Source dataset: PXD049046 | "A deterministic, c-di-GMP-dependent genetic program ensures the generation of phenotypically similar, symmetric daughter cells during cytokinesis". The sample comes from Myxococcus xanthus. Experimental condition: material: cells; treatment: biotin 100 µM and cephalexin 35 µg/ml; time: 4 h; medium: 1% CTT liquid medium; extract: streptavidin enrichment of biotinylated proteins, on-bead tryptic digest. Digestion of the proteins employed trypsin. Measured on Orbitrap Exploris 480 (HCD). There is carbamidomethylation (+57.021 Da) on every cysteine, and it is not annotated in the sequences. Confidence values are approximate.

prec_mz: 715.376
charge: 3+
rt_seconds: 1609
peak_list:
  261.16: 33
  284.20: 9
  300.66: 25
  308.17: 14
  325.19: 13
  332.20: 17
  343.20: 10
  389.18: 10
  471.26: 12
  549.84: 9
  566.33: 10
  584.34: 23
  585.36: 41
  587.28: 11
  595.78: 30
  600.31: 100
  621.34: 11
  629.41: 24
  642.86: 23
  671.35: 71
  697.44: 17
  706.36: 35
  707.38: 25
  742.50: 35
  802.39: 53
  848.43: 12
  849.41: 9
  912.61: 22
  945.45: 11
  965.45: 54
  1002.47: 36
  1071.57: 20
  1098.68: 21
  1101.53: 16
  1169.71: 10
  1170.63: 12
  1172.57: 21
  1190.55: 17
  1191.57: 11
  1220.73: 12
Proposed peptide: ITQAGIILGSPQYMAPEQAR (strong, 90%)
PTMs: none
Formula: C94H154N26O29S
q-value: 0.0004
Fragment assignments: 284.20 is internal GII, 300.66 is y5^2+, 325.19 is b3-H2O, 389.18 is internal PQY, 471.26 is b5, 566.33 is b6-H2O, 584.34 is b6, 587.28 is y10-NH3^2+, 595.78 is y10^2+, 600.31 is y5, 671.35 is y6, 802.39 is y7, 965.45 is y8, 1190.55 is y10